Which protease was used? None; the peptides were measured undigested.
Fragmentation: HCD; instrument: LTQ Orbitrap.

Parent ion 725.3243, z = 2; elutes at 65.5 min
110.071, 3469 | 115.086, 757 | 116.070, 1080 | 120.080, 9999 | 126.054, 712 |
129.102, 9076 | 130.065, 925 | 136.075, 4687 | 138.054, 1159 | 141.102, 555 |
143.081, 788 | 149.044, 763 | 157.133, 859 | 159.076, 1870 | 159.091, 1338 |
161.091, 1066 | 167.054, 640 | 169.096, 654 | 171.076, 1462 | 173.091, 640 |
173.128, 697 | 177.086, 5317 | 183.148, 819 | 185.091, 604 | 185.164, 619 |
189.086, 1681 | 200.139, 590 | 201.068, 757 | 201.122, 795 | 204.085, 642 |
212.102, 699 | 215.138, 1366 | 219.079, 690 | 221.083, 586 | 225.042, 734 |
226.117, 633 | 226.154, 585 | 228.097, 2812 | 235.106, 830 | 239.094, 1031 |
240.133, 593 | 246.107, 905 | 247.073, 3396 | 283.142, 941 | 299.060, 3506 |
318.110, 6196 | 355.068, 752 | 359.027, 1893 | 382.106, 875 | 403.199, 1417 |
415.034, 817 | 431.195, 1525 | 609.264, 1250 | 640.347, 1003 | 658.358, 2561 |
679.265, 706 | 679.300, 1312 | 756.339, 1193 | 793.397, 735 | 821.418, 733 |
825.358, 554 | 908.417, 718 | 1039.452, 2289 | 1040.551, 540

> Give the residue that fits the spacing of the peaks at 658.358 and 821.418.
The observed gap, 163.060, agrees with the residue mass of tyrosine (Y), 163.063.

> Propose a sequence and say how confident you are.
MDAIKVYCDFSTG (prob. 99%)

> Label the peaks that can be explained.
177.086 y2, 247.073 b2, 318.110 b3, 431.195 b4, 658.358 b6, 821.418 b7, 1039.452 b9, 159.076 y2-H2O, 246.107 y3-H2O, 640.347 b6-H2O, 219.079 a2, 403.199 a4, 161.091 internal-ST-CO, 171.076 internal-ST-H2O, 189.086 internal-ST, 235.106 internal-FS, 382.106 internal-YCD, 120.080 imm(F), 136.075 imm(Y)